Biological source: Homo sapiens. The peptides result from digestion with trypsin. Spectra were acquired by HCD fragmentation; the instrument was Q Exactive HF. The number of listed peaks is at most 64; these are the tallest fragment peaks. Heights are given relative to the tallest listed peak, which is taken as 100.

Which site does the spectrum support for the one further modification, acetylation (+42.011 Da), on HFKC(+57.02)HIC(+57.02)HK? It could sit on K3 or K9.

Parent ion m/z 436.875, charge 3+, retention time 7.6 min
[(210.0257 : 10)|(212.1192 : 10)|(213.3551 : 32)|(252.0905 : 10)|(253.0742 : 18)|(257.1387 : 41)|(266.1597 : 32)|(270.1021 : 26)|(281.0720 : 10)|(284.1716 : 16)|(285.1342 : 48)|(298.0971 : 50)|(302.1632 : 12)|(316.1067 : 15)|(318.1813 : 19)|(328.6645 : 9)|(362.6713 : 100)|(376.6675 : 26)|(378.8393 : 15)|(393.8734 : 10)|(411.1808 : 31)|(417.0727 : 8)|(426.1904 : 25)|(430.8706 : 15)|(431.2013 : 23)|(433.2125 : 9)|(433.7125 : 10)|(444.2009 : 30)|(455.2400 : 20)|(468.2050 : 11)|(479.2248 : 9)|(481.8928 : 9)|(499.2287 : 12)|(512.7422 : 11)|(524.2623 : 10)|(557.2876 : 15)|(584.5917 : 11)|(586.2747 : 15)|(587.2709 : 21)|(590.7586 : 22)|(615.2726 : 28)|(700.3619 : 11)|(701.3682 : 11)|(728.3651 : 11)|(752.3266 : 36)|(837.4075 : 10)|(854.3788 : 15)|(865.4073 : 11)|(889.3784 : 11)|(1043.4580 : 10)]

HFK(+42.01)C(+57.02)HIC(+57.02)HK, with K3 as the site. Agreement with y3 at 444.2009, b4 at 615.2726 and b5 at 752.3266 is found for K3 but not for K9.

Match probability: 99%
Explained peaks: a2 = 257.1387 | y2-H2O = 266.1597 | y2 = 284.1716 | b2 = 285.1342 | b5++ = 376.6675 | internal C(+57.02)HI = 411.1808 | y3-H2O = 426.1904 | precursor-H2O+++ = 430.8706 | precursor-NH3+++ = 431.2013 | b6++ = 433.2125 | b6++ isotope = 433.7125 | y3 = 444.2009 | b3 = 455.2400 | internal K(+42.01)C(+57.02)H = 468.2050 | y7++ = 512.7422 | y4 = 557.2876 | y8++ = 586.2747 | a4 = 587.2709 | b4 = 615.2726 | b5 = 752.3266 | y6 = 854.3788 | b6 = 865.4073